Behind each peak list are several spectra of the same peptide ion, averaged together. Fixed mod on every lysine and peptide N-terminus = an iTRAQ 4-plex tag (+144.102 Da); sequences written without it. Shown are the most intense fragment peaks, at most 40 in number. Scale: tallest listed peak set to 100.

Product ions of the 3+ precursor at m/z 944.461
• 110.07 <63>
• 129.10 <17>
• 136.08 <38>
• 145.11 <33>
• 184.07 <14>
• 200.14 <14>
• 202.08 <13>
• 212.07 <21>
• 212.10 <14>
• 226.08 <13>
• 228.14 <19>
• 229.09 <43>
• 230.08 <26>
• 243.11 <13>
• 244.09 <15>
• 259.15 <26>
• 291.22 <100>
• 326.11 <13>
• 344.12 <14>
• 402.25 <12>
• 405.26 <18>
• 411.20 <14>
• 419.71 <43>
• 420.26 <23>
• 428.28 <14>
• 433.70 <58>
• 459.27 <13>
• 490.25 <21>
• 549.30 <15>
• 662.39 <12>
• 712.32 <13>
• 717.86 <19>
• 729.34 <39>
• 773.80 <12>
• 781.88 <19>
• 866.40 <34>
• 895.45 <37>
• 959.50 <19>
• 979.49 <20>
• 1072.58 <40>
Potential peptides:
- NNQNNHIINNNQVLS[Phospho]NNLEEK [99%]
Intensity explained: 65%
Stretches of unproven order: N2-N5, I8-N11, V13-N17
Ion assignments: 291.22 is y1, 110.07 is Imm-H, 433.70 is b6++, 229.09 is internal NN, 1072.58 is y8-H3PO4, 729.34 is b5, 866.40 is b6, 145.11 is cleaved tag, 259.15 is b1, 420.26 is y2, 490.25 is b7++, 979.49 is b7, 228.14 is internal IN, 781.88 is b12++, 717.86 is b11++, 959.50 is y7-H3PO4, 549.30 is y3, 200.14 is internal IN-CO, 243.11 is internal NQ, 712.32 is b5-NH3, 402.25 is y2-H2O, 662.39 is y4

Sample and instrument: Origin (species): Plasmodium falciparum. The spectra were recorded with HCD fragmentation.